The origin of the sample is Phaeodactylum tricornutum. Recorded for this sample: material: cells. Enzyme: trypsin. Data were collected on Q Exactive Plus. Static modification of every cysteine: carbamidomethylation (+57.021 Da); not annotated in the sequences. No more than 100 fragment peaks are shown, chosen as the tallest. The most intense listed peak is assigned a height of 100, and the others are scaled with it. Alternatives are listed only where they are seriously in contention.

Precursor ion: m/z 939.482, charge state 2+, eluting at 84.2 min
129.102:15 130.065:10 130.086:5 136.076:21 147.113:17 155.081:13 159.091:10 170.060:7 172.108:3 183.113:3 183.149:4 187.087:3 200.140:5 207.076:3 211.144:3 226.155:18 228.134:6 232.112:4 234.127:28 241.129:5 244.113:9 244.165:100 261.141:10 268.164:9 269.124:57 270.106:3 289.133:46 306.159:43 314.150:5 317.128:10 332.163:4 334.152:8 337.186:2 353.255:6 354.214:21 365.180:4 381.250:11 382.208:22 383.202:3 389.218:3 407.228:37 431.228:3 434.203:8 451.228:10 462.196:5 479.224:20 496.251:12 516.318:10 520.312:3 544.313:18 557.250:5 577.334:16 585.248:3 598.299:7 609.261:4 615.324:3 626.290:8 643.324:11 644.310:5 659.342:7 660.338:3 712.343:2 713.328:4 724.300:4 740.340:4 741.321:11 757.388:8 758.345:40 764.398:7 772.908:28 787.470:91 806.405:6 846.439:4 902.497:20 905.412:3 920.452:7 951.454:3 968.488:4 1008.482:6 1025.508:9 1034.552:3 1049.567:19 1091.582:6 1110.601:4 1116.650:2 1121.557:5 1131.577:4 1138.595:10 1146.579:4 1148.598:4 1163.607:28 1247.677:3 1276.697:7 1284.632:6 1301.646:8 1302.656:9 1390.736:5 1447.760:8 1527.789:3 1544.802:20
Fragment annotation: 129.102 (y1-H2O), 130.086 (y1-NH3), 136.076 (imm(Y)), 147.113 (y1), 155.081 (internal PG), 159.091 (imm(W)), 183.149 (internal PL-CO), 200.140 (internal NL-CO), 211.144 (internal PL), 226.155 (y2-H2O), 228.134 (internal NL), 244.165 (y2), 268.164 (internal PLG), 269.124 (internal PGN), 306.159 (a2), 334.152 (b2), 381.250 (internal PLGL), 382.208 (internal PGNL), 389.218 (y3-H2O), 407.228 (y3), 431.228 (internal GLYP), 496.251 (internal PGNLN), 520.312 (y4), 544.313 (internal PLGLY), 577.334 (y5), 585.248 (b5-NH3), 764.398 (y14-NH3++), 772.908 (y14++), 787.470 (y7), 846.439 (y15++), 902.497 (y8), 1049.567 (y9), 1146.579 (y10-NH3), 1163.607 (y10), 1276.697 (y11), 1390.736 (y12), 1447.760 (y13), 1527.789 (y14-NH3), 1544.802 (y14)
Ranked matches:
* WFPGNLNFDPLGLYPK - confident
PTMs: none
Formula: C93H128N20O22
Theoretical neutral mass: 1876.9512 Da
Matched intensity: 60%
Cleavages seen: 14 of 15
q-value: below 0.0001
Order not shown by the fragments: P10-L11